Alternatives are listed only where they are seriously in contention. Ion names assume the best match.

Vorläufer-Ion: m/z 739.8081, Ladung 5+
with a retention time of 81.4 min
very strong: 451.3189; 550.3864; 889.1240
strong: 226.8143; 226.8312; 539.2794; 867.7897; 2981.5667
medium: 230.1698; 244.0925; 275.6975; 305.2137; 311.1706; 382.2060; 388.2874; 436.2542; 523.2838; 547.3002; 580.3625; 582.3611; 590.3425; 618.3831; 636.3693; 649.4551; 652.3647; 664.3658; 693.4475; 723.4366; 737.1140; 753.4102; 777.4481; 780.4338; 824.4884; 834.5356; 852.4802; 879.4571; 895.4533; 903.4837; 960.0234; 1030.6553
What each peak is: {"y1 +K(tmtpro)": 451.3189, "y2 +V": 550.3864, "y2++": 275.6975, "y3 +V": 649.4551, "y5 +NA": 834.5356, "y7 +PV": 1030.6553, "y15+++": 737.1140, "b1 +(tmtpro)-M": 436.2542, "b2 +S": 523.2838, "b3 +L": 636.3693, "b5 +QD": 879.4571, "b18+++": 889.1240, "int QD": 244.0925, "int PVN": 311.1706, "int PVNA": 382.2060, "cleaved tag": 305.2137}
Proposed peptide: (tmtpro)-MSLQDVETM(ox)MPHDLVNAK(tmtpro)PVNAVVK(tmtpro)
Conf.: 45%
Other possibilities: (tmtpro)-MSLQDVETMM(ox)PHDLVNAK(tmtpro)PVNAVVK(tmtpro) (40%); other (15%)
Precursor neutral mass: 3694.004 Da

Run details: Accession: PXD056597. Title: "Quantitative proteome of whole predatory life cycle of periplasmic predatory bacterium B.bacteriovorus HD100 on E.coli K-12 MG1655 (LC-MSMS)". The sample was prepared from Bdellovibrio bacteriovorus HD100. The sample was digested using trypsin. The spectra were recorded on Orbitrap Fusion Lumos.